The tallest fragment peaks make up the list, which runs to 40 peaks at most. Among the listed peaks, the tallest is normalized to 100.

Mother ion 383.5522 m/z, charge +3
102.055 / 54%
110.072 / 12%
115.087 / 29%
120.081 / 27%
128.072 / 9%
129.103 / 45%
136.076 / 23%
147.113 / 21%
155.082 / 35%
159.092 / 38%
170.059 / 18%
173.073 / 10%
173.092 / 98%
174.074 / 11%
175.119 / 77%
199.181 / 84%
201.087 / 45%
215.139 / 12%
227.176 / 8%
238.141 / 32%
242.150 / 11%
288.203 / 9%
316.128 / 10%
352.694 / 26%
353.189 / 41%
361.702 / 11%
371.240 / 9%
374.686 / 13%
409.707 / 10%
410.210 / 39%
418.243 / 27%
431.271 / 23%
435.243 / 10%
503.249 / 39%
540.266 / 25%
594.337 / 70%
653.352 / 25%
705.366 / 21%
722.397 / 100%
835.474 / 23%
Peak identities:
  102.055 imm(E)
  136.076 imm(Y)
  173.092 a(2)
  175.119 y(1)
  199.181 internal-LI-CO
  201.087 b(2)
  227.176 internal-LI
  242.150 internal-IQ
  353.189 y(5)-NH3(2+)
  361.702 y(5)(2+)
  418.243 y(6)(2+)
  431.271 y(3)
  594.337 y(4)
  705.366 y(5)-NH3
  722.397 y(5)
  835.474 y(6)
Likeliest peptide: AELIQYQKR, probability 99%
Mass error: -0.2 ppm
Bond coverage: 6 of 8
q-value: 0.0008
Protein match: Coiled-coil domain-containing protein 93 (CCDC93, Q567U6)
Protein positions: 492-500
Measured neutral mass: 1147.635 Da
Order not shown by the fragments: A1-E2, Q7-K8

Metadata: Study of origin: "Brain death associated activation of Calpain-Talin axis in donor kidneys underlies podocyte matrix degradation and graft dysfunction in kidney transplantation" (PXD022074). Species sampled: Homo sapiens. The study asks whether proteolytic degradation of podocyte cytoskeletal proteins in kidneys donated after brain death relates to post-transplant graft dysfunction. Pooled donor kidney biopsies from suboptimal and good outcome groups were separated by SDS-PAGE, and gel lanes were cut into slices for protein topography and migration analysis (PROTOMAP). Each pool was run in two aliquot lanes. The sample: run type: fraction series; material: kidney cortex biopsy, pooled; fraction: gel slice 10. Cleavage enzyme: trypsin. The experiment used Q Exactive HF as its mass spectrometer.